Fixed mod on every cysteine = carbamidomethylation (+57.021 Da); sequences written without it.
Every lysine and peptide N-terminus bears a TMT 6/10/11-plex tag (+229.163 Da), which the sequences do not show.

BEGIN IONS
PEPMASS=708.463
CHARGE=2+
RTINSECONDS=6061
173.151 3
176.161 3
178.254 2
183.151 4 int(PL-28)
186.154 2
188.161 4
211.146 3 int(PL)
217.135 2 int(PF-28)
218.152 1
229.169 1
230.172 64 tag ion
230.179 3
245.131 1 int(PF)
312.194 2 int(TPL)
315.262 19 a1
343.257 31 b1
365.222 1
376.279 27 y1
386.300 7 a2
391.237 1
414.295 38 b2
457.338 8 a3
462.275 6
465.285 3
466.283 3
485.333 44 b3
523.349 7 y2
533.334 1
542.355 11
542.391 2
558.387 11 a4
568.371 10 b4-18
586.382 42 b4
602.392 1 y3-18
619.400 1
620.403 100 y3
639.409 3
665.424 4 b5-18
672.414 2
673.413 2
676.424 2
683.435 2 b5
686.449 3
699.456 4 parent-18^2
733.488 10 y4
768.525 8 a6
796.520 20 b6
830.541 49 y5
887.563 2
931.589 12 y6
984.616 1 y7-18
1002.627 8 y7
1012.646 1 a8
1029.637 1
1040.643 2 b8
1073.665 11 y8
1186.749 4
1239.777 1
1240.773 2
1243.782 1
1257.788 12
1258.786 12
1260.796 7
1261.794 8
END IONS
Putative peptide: LAATPLPFK [99%]
Modifications: only the fixed ones
Calculated monoisotopic mass: 1414.8954 Da
Cleavages seen: 8 of 8
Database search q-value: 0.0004
Order not fixed by the main ion series: none

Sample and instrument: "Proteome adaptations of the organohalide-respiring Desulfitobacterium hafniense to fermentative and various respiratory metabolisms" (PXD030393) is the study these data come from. Organism(s): Desulfitobacterium hafniense DCB-2. Sample conditions: strain: DCB-2; material: cells; extract: OFF-Gel peptide fraction; fraction: 12. Enzymatic digestion was performed using trypsin. The spectra come from Orbitrap Fusion Lumos, and fragmentation was by HCD.